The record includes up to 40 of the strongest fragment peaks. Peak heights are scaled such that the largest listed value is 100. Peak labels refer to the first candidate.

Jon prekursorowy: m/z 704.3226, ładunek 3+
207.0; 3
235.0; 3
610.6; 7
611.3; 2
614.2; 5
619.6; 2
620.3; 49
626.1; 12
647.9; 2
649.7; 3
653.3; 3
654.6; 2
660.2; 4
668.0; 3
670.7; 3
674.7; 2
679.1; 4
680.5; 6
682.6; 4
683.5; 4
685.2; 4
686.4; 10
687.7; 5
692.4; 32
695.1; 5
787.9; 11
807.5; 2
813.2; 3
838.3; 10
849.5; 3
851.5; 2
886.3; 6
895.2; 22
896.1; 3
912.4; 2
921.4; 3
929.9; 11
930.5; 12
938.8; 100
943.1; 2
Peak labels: y9 (912.4), y15++ (787.9), y16++ (838.3), y17++ (895.2), y18++ (938.8), b2 (235.0), b8 (886.3), b13++ (692.4), y18-H2O++ (929.9), a2 (207.0)
Candidate peptides:
- AYSNTDM(+31.99)AEAIGQSVGHTAR (prob. 0.40)
- another sequence or form (prob. 0.60)
Observed mass: 2109.946 Da

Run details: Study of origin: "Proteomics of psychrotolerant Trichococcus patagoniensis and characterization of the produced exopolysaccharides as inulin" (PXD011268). Sample from Trichococcus patagoniensis. Experimental condition: strain: DSM 18806T; material: cells; treatment: growth at 30 °C; extract: French press lysate, in-gel tryptic digest; fraction: gel slice a. Enzyme: trypsin. Precursors were fragmented using CID; instrument: LTQ Orbitrap. The fragment scans are low resolution (about ±0.5 m/z).